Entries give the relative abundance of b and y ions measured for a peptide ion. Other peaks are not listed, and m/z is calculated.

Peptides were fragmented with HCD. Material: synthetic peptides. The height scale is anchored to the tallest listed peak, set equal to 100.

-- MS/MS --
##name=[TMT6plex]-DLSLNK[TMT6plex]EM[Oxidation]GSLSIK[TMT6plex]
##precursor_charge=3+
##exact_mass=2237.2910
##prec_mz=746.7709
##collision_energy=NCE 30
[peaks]
345.197   100% b_1+, 376.276   100% y_1+, 576.392   50% y_3+, 629.874   100% b_7++, 947.558   50% y_13++

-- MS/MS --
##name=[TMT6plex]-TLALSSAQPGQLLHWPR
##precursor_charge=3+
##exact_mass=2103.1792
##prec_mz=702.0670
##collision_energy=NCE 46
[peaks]
175.119   20% y_1+, 272.172   24% y_2+, 298.159   2% y_4++, 331.218   27% b_1+, 444.302   43% b_2+, 458.251   11% y_3+
515.339   100% b_3+, 595.310   14% y_4+, 628.423   33% b_4+, 708.394   7% y_5+, 715.455   20% b_5+, 802.487   10% b_6+
821.478   5% y_6+, 873.524   2% b_7+, 949.537   2% y_7+, 1001.583   2% b_8+, 1006.558   5% y_8+, 1103.611   9% y_9+

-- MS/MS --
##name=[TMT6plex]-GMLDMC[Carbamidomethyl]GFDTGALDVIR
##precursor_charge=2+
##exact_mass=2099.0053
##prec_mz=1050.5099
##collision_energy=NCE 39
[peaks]
175.119   52% y_1+, 287.192   29% b_1+, 288.203   5% y_2+, 387.271   77% y_3+, 418.232   45% b_2+, 502.298   9% y_4+
531.316   21% b_3+, 615.382   5% y_5+, 646.343   100% b_4+, 743.441   13% y_7+, 777.384   24% b_5+, 844.489   75% y_8+
937.414   20% b_6+, 959.516   11% y_9+, 994.436   21% b_7+, 1141.504   9% b_8+, 1163.605   12% y_11+, 1256.531   23% b_9+
1323.636   8% y_12+, 1357.579   4% b_10+, 1454.677   40% y_13+, 1569.704   5% y_14+

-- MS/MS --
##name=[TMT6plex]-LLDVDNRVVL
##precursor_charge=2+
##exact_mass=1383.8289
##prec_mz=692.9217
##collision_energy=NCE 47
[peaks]
132.102   3% y_1+, 231.170   18% y_2+, 330.239   3% y_3+, 343.254   51% b_1+, 456.338   22% b_2+, 486.340   5% y_4+
528.306   9% b_7++, 571.365   100% b_3+, 600.383   68% y_5+, 670.434   14% b_4+, 715.410   3% y_6+, 785.461   30% b_5+
814.478   14% y_7+, 899.504   8% b_6+, 929.505   4% y_8+, 1042.589   5% y_9+

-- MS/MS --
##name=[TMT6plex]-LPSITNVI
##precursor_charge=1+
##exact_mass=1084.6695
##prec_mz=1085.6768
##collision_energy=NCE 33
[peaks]
231.170   2% y_2+, 343.254   100% b_1+, 440.307   7% b_2+, 446.261   2% y_4+, 527.339   34% b_3+, 640.423   35% b_4+
741.471   25% b_5+, 743.430   25% y_7+, 855.514   51% b_6+, 954.582   36% b_7+

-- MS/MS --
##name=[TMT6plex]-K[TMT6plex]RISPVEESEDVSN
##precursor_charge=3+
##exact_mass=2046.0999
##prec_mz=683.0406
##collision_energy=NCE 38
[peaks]
133.061   18% y_1+, 220.093   17% y_2+, 372.268   1% b_2++, 472.326   2% b_4++, 570.387   4% b_6++, 634.908   13% b_7++
699.429   14% b_8++, 742.945   8% b_9++, 807.467   9% b_10++, 864.980   100% b_11++, 914.514   3% b_12++, 958.030   1% b_13++